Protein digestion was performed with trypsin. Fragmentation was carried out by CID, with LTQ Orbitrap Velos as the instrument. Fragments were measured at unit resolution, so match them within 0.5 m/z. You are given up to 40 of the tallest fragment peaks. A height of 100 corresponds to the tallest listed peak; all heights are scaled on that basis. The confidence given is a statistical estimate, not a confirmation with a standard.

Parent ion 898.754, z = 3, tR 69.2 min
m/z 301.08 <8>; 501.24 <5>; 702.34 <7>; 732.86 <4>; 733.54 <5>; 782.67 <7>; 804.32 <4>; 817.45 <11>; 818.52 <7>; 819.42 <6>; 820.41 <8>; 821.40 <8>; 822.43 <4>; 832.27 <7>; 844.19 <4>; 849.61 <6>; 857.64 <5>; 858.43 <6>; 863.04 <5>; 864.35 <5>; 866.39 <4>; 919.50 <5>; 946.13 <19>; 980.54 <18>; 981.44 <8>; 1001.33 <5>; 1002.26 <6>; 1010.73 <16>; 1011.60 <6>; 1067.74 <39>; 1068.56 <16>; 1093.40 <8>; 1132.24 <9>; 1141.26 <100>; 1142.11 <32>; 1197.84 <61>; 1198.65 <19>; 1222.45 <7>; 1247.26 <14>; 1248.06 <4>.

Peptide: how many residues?
The peptide has 23 residues.

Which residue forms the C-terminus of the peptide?
The residue is lysine (K).

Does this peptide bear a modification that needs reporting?
No, there is none to report.

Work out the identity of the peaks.
y4 = 501.24 | y6 +NS = 702.34 | y7 +D = 817.45 | y8 +Y = 980.54 | y9 +I = 1093.40 | y10 +E = 1222.45 | y12++ +NK = 732.86 | y13++ +V = 782.67 | y16++ +DPD = 946.13 | y17++ +E = 1010.73 | y18++ +N = 1067.74 | y19++ +F = 1141.26 | y20++ +I = 1197.84 | y21++ +V = 1247.26 | b3 +SNV = 301.08 | b7 = 804.32 | b8 +D = 919.50 | y19-H2O++ = 1132.24 | y7 13C = 818.52 | y8 13C = 981.44

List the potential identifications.
SNVIFNEDPDVNKEIYDNSPEQK (confidence 99%)